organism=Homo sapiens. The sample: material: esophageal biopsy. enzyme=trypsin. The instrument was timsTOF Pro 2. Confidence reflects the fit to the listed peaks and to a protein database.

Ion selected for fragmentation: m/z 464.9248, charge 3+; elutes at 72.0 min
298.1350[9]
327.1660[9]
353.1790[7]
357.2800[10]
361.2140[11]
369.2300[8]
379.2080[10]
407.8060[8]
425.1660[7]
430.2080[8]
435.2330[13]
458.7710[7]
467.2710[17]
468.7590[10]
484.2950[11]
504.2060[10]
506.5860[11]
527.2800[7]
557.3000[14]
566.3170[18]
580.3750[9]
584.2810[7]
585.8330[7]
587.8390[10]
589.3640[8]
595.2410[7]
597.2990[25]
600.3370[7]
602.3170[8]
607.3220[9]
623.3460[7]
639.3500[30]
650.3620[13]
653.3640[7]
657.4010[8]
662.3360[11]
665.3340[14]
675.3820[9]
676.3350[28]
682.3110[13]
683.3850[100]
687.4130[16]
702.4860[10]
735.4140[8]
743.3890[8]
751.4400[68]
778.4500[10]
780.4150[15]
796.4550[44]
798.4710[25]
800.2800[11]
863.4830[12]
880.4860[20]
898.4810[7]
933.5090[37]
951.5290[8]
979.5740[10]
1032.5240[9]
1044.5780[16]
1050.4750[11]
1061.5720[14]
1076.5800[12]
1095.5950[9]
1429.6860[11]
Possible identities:
- FAIQHISLNPPR [99%]
Monoisotopic mass: 1391.7674 Da; Error: -10.6 ppm; Intensity explained: 31%; Bond coverage: 7 of 11; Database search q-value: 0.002; From protein: Eosinophil cationic protein (RNASE3, P12724); Precursor neutral mass: 1391.753 Da; Cleavage: one end was not made by the enzyme
Fragment annotation:
  369.2300 y3
  683.3850 y6
  796.4550 y7
  933.5090 y8
  467.2710 y8++
  1061.5720 y9
  587.8390 y10++
  623.3460 y11++
  778.4500 y7-H2O
  1044.5780 y9-NH3
  780.4150 b7-NH3
  379.2080 int. IQH